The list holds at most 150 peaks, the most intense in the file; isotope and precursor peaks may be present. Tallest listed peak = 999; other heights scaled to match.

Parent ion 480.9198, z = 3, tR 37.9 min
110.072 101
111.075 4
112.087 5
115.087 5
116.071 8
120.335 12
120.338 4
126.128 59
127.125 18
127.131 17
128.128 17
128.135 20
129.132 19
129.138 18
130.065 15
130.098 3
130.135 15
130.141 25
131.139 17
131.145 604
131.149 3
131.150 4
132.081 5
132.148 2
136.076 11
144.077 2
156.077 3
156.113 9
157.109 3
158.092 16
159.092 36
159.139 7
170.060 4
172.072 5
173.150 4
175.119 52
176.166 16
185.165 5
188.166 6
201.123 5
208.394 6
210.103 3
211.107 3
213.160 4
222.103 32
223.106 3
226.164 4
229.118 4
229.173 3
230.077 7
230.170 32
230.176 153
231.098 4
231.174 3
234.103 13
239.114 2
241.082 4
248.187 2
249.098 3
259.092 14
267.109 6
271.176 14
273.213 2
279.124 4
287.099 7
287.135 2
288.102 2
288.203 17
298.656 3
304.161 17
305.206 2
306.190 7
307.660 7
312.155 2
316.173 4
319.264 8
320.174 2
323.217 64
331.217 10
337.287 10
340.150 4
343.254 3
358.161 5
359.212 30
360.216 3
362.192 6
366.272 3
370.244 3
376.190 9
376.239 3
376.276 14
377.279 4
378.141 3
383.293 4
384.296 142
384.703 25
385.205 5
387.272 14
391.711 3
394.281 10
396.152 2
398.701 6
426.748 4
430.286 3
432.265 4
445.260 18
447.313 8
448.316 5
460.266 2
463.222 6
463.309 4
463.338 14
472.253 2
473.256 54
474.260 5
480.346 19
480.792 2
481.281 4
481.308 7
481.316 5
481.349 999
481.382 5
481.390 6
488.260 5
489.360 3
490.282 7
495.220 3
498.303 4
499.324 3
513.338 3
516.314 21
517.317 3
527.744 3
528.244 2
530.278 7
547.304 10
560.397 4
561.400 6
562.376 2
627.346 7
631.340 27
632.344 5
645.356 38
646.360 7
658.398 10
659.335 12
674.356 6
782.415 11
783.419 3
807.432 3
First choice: (tmt)-ENWHEEVLR
Confidence: confident, 99%
Mods: a TMT 6/10/11-plex tag on the N-terminus | Molecular formula: C61[13C]4H98N17[15N]O19 | Calculated mass: 1439.7360 Da | Error: +1.1 ppm | Cleavages seen: 8 of 8 | Source protein: Transformation/transcription domain-associated protein (TRRAP, Q9Y4A5) | Organism: Homo sapiens | Residues whose order the peaks leave open: none
Peak identities: 110.07 [H immonium] | 111.08 [H immonium isotope] | 112.09 [R-NH3 immonium] | 126.13 [reporter ion] | 127.13 [reporter ion] | 127.13 [reporter ion] | 128.13 [reporter ion] | 128.14 [reporter ion] | 129.13 [reporter ion] | 129.14 [reporter ion] | 130.14 [reporter ion] | 130.14 [reporter ion] | 131.14 [reporter ion] | 131.15 [reporter ion] | 131.15 [reporter ion] | 131.15 [reporter ion] | 157.11 [y1-H2O] | 158.09 [y1-NH3] | 159.09 [W immonium] | 175.12 [y1] | 230.17 [cleaved tag] | 231.17 [cleaved tag isotope] | 271.18 [y2-NH3] | 288.20 [y2] | 331.22 [a1] | 340.15 [int EEV-H2O] | 358.16 [int EEV] | 359.21 [b1] | 360.22 [b1 isotope] | 370.24 [y3-NH3] | 378.14 [int HEE-H2O] | 387.27 [y3] | 391.71 [y6++] | 396.15 [int HEE] | 398.70 [b4++] | 445.26 [a2] | 463.22 [b5++] | 473.26 [b2] | 474.26 [b2 isotope] | 495.22 [int HEEV] | 498.30 [y4-H2O] | 516.31 [y4] | 517.32 [y4 isotope] | 527.74 [b6++] | 528.24 [b6++ isotope] | 627.35 [y5-H2O] | 631.34 [a3] | 632.34 [a3 isotope] | 645.36 [y5] | 646.36 [y5 isotope] | 659.34 [b3] | 782.42 [y6] | 783.42 [y6 isotope]

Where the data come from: The sample was obtained from Homo sapiens. Methanol/chloroform precipitation, urea lysis, LysC/trypsin digestion, C18 SepPak desalting, TMT labelling, pooling, high-pH reversed-phase fractionation (8 fractions); Q Exactive HF. Conditions of this sample: run type: fraction series; material: cells; fraction: 2. Proteolysis: trypsin. Instrument and fragmentation method: Q Exactive HF, HCD.